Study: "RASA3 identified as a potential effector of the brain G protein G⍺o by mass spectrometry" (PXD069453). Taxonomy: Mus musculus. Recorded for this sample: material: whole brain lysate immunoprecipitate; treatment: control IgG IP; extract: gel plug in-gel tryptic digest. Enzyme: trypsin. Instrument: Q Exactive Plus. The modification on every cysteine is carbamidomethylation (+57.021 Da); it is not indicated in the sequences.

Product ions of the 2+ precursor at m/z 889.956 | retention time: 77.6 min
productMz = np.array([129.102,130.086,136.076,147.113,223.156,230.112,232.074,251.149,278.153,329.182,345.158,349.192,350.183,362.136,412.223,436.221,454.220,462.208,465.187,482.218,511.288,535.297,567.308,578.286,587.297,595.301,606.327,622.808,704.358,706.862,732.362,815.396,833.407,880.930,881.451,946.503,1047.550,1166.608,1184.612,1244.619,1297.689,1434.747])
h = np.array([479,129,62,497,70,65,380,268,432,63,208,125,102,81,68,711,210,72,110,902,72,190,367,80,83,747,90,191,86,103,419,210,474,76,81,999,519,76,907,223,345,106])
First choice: CAIHLHTPATAAVSAMK [99%]
PTMs: only the fixed ones
Molecular formula: C76H127N23O22S2
Calculated mass: 1777.8967 Da
Share of listed intensity explained: 94%
Cleavages seen: 12 of 16
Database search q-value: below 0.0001
From protein: Beta-adducin (Add2, Q9QYB8)
Observed mass: 1777.897 Da
Residues the ladder does not order: C1-A2, P8-A11
Assigned peaks: 129.10 (y1-H2O); 130.09 (y1-NH3); 147.11 (y1); 223.16 (internal IH-CO); 232.07 (b2); 251.15 (internal IH); 278.15 (y2); 329.18 (internal AAVS); 345.16 (b3); 349.19 (y3); 436.22 (y4); 454.22 (a4); 482.22 (b4); 511.29 (internal PATAAV); 535.30 (y5); 567.31 (a5); 578.29 (b11-H2O++); 587.30 (b11++); 595.30 (b5); 606.33 (y6); 622.81 (b12++); 706.86 (b14-H2O++); 732.36 (b6); 815.40 (b7-H2O); 833.41 (b7); 881.45 (precursor-NH3++); 946.50 (y10); 1047.55 (y11); 1166.61 (y12-H2O); 1184.61 (y12); 1244.62 (b12); 1297.69 (y13); 1434.75 (y14)